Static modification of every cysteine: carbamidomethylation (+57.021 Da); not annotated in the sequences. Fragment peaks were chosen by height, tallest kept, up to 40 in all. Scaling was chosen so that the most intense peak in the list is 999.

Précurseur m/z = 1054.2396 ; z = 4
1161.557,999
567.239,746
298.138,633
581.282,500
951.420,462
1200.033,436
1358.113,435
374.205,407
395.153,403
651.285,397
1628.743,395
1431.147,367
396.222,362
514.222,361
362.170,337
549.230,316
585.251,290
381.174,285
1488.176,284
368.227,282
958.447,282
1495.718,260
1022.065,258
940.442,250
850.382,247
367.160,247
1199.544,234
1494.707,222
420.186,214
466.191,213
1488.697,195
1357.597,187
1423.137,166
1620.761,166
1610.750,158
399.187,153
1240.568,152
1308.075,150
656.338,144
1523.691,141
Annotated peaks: 514.222 y4 | 651.285 y5 +H | 850.382 y7 +AQ | 951.420 y8 +T | 1161.557 y10 +PI | 581.282 y10^2 | 1494.707 y13 +YGI | 1199.544 y20^2 | 1357.597 y23^2 +TTN | 1431.147 y24^2 +F | 1628.743 y28^2 | 585.251 b6 | 958.447 b9 +PYL | 1240.568 b12 +PNA | 381.174 y6-H2O^2 | 395.153 b4-H2O | 466.191 b5-H2O | 567.239 b6-H2O | 940.442 b9-H2O | 298.138 internal PEA | 362.170 internal TPY | 374.205 internal PYL | 396.222 internal LPNA | 399.187 internal PEAT | 656.338 internal PYLPNA | 1495.718 y13+i
What it could be:
  EGPEATPYLPNAIFTTNPYCRPDDYGIPITAQHHDDK (confidence 0.90)
Molecular formula: C187H273N49O61S
Monoisotopic mass: 4212.9487 Da
Precursor mass error: -4.6 ppm
Backbone bonds with an ion: 12 of 36
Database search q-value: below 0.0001
Measured neutral mass: 4212.929 Da
Order not shown by the fragments: E1-T6, P7-L9, P10-A12, T15-N17, P18-D24, Y25-I27, P28-I29, A31-Q32, H34-K37

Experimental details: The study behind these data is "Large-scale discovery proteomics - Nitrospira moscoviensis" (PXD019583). The analysed material came from Nitrospira moscoviensis. Sample conditions: run type: fraction series; strain: M-1; genome: NZ_CP011801.1; material: cells; medium: NOB mineral salts medium with nitrite; setting: membrane bioreactor, steady state; extract: soluble protein fraction, high pH reversed-phase fractionated; fraction: high pH fraction 6. The digesting enzyme was trypsin. Instrument: Q Exactive.